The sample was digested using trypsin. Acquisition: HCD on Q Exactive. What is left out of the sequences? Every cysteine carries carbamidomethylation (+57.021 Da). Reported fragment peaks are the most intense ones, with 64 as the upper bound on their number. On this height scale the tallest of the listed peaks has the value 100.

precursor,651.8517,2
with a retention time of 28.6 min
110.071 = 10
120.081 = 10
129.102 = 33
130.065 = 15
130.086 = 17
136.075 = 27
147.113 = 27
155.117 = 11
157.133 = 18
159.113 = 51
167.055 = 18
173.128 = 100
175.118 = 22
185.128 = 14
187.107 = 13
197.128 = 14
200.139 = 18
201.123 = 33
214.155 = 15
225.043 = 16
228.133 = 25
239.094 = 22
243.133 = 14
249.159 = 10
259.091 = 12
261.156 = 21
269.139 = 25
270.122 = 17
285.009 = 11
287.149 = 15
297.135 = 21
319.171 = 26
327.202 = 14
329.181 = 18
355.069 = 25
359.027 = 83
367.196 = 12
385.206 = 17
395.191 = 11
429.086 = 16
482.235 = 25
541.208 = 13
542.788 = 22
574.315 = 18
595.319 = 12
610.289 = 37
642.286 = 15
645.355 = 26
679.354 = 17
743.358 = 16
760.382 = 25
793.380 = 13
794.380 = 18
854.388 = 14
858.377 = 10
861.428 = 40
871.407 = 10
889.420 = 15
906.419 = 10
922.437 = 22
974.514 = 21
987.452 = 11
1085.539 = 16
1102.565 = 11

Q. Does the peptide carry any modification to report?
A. No, none.

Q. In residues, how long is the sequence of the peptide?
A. Residue count: 12.

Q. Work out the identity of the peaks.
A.
y1	147.11
y5	574.32
y6	645.36
y7	760.38
y8	861.43
y9	974.51
y10	1102.57
b2	201.12
b3	329.18
y1-H2O	129.10
y1-NH3	130.09
y7-NH3	743.36
y10-NH3	1085.54
y10-H2O++	542.79
a2	173.13

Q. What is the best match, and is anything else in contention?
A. TVQLTDAGEQLK
Confidence in the match: 0.99
Next best: none

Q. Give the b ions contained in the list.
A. b2 and b3.

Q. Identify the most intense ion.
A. The m/z 173.128 peak is a2, meaning the first 2 residues (TV), charge 1+, minus CO.